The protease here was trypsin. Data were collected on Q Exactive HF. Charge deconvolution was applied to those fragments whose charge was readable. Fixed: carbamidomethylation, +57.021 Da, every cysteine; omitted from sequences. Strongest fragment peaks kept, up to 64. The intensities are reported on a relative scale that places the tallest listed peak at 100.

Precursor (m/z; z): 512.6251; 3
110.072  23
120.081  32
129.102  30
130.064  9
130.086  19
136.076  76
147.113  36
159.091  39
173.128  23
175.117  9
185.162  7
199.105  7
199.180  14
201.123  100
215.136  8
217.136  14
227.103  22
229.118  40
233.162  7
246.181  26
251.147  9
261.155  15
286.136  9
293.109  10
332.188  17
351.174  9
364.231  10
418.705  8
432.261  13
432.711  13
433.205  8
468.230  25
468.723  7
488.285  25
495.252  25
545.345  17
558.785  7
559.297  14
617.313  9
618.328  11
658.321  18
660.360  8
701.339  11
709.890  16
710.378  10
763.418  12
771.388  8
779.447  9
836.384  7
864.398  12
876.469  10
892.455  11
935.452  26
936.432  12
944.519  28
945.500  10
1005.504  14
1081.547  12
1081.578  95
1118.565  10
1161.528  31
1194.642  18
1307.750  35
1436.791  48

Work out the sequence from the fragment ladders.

Neutral mass 1534.853 Da (precursor m/z 512.6251, 3+).

Reading from the C-terminal end, the y series starts at water plus a proton (19.018):
y1 147.113: +128.095 = K
y2 246.181: +99.068 = V
y3 432.261: +186.080 = W
y4 545.345: +113.084 = L/I
y? 944.519: +399.174 = an unresolved gap
y? 1081.578: +137.059 = H
y? 1307.750: +226.172 = possibly L/I + L/I
y? 1436.791: +129.041 = E
Step from the final y ion to the whole peptide (MH+): 99.07 = V

From these steps alone: VE<226.172>H<399.174>LWVK. I and L are not distinguished.

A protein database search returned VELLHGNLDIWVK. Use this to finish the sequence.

LL weighs 226.168, for the gap of 226.172.
GNLD weighs 399.175, for the gap of 399.174.
The whole peptide comes to 1534.851 Da, against 1534.853 measured.

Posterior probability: 99%
Peaks accounted for:
201.123,a2
1081.578,y9
1436.791,y12
229.118,b2
159.091,imm. W
147.113,y1
1307.750,y11
129.102,y1-H2O
944.519,y8
246.181,y2
110.072,imm. H
130.086,y1-NH3
545.345,y4
709.890,y12-H2O^2
432.261,y3
364.231,internal LLH
710.378,y12-NH3^2